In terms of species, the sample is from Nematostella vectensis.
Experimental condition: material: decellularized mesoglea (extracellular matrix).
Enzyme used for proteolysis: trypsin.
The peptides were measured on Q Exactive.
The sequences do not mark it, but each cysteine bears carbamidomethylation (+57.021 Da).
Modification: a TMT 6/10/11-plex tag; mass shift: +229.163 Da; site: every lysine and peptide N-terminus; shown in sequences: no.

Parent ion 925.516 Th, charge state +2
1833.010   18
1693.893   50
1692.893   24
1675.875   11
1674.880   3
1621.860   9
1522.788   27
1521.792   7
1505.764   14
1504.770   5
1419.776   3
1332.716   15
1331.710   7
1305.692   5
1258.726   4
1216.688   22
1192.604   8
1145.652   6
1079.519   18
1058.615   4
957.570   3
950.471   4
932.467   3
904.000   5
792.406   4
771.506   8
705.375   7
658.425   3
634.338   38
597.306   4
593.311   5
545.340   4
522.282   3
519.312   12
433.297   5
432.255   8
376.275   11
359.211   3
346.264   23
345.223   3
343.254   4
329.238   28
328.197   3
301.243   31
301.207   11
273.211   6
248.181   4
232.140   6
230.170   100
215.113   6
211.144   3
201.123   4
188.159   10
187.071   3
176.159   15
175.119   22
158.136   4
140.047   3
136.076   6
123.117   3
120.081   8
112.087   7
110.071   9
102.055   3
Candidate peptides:
1) VW[Trp->Kynurenin]DASTGELLLSLGR	90%
Calculated monoisotopic mass: 1849.0148 Da
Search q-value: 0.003
Protein match: CARD domain-containing protein (NEMVEDRAFT_v1g160179, A7RLM8)
Species: Nematostella vectensis
Order taken from the database: none
Ion assignments:
y1 175.119
y2 232.140
y3 345.223
y4 432.255
y5 545.340
y6 658.425
y7 771.506
y9 957.570
y10 1058.615
y11 1145.652
y12 1216.688
y13 1331.710
y14 1521.792
b1 329.238
b2 519.312
b3 634.338
b4 705.375
b5 792.406
b7 950.471
b8 1079.519
b9 1192.604
b10 1305.692
y2-NH3 215.113
y3-NH3 328.197
y14-NH3 1504.770
b7-H2O 932.467
a1 301.243
Imm-E 102.055
Imm-R-NH3 112.087
intact tag 230.170